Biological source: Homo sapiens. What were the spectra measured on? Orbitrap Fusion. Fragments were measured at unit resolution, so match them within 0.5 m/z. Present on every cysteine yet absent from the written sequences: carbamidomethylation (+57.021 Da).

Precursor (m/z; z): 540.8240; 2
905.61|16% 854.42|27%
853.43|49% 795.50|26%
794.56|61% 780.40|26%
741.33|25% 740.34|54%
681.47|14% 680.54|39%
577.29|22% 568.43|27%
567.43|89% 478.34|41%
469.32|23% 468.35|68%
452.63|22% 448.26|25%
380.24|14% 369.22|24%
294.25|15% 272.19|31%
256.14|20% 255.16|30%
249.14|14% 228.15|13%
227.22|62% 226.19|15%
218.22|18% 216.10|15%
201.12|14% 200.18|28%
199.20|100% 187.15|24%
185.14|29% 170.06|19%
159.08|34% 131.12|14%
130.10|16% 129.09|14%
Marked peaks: 185.14 is y1, 369.22 is y3, 468.35 is y4, 567.43 is y5, 680.54 is y6, 794.56 is y7, 159.08 is b2, 905.61 is y8-NH3, 469.32 is y4 iso1, 568.43 is y5 iso1, 681.47 is y6 iso1, 795.50 is y7 iso1
Peptide call: ASQNLVVLAR[Label:13C(6)15N(4)] - 99%
PTMs: a heavy SILAC label on R10; Elemental formula: C40[13C]6H83N11[15N]4O14; Calculated monoisotopic mass: 1079.6327 Da; Precursor mass error: +0.7 ppm; Bonds covered: 7 of 9; From protein: Protein unc-45 homolog A (UNC45A, Q9H3U1); Location: 174-183; Taxon: Homo sapiens; Order not shown by the fragments: A1-S2, L8-A9